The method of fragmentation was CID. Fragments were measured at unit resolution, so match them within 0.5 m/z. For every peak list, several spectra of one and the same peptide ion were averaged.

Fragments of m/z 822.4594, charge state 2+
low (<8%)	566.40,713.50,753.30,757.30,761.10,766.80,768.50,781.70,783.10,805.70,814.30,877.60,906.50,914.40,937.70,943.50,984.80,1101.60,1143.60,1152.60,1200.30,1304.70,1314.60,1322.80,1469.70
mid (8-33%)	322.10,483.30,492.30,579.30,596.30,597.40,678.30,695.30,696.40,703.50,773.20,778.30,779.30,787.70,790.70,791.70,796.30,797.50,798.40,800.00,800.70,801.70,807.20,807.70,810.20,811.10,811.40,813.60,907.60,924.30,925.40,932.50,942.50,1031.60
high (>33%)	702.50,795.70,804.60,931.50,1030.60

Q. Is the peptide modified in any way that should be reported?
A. No, none.

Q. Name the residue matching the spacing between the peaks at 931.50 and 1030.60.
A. The residue matching the gap of 99.10 is valine (V), residue mass 99.07.

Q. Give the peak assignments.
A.
322.10 y2 +FR
492.30 y4 +GL
702.50 y6 +PL
931.50 y8 +TQ
1030.60 y9 +V
1143.60 y10 +L
713.50 b7
942.50 b9 +TQ
1152.60 b11 +PL
1322.80 b13 +GL
1469.70 b14 +F
483.30 b5-H2O
596.30 b6-H2O
695.30 b7-H2O
1304.70 b13-H2O
813.60 precursor-H2O²⁺
597.40 b6-H2O M+1
703.50 y6 M+1
932.50 y8 M+1
943.50 b9 M+1
1031.60 y9 M+1

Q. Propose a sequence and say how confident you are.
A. ETVNGLVTQPLGLFR
Estimated confidence: 99%